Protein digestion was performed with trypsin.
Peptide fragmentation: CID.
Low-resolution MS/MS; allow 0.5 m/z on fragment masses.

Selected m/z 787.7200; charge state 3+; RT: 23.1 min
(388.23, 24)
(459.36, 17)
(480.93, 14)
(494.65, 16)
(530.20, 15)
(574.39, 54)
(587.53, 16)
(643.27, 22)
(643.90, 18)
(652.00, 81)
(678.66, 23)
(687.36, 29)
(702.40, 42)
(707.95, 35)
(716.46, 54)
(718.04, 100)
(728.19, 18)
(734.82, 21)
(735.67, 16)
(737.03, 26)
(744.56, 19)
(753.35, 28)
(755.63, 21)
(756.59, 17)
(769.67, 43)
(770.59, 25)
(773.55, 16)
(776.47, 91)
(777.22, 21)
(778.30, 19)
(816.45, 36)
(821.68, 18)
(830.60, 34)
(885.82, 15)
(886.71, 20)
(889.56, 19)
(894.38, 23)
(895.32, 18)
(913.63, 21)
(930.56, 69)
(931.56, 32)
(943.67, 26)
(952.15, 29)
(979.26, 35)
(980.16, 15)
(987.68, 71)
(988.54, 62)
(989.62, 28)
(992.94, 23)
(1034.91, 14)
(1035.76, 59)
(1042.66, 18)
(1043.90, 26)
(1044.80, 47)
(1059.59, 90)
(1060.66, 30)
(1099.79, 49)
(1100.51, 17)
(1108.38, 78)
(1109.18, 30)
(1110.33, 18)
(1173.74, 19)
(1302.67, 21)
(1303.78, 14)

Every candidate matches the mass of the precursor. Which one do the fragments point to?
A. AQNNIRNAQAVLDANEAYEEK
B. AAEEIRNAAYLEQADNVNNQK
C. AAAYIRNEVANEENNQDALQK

C, peptide AAAYIRNEVANEENNQDALQK.

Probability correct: 0.99
Fragment annotation: y9+ or b10+ (1059.59), y11++ or b12++ (652.00), b20++ (1108.38), b18++ (987.68), y8+ (930.56), y5+ (574.39), b13++ (716.46), y6+ (702.40), y7+ (816.45), b15++ (830.60), y8+ iso1 (931.56), b17++ (952.15), y12++ (687.36), b19++ (1043.90), y13++ (737.03), y3+ (388.23), b16++ (894.38), y17++ (992.94), b12+ or y11+ (1302.67), b11+ (1173.74), b8+ (889.56), y4+ (459.36), b14++ (773.55), b11++ (587.53), b10++ or y9++ (530.20)